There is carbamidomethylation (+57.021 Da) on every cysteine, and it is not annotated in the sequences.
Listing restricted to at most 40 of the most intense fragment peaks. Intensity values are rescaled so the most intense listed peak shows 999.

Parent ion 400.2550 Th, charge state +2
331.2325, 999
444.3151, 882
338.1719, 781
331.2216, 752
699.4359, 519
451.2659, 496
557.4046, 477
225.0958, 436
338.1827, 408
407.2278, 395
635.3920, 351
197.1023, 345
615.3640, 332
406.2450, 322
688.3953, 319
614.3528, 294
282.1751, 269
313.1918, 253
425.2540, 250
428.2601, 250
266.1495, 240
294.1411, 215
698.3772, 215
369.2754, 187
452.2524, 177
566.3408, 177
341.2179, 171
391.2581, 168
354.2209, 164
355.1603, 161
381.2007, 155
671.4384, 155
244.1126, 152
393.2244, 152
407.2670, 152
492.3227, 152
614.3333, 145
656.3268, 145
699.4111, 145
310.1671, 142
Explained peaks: 225.0958 b2-H2O; 331.2325 y3; 338.1827 b3-H2O; 341.2179 internal-NLL; 444.3151 y4; 451.2659 b4-H2O; 452.2524 b4-NH3; 557.4046 y5; 635.3920 b6-H2O; 671.4384 y6
Proposed peptide: QNLLLAK
Confidence in the match: probable
Error: -1.1 ppm
Protein: ABC2-family membrane transporter (CCNA_01334, A0A0H3C7U3)
Neutral mass: 798.495 Da

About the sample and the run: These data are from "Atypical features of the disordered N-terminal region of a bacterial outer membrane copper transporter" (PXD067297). The sample was taken from Caulobacter vibrioides NA1000. The sample: strain: NA1000; medium: PYE. Protease for the digest: trypsin. Data acquired on timsTOF Pro.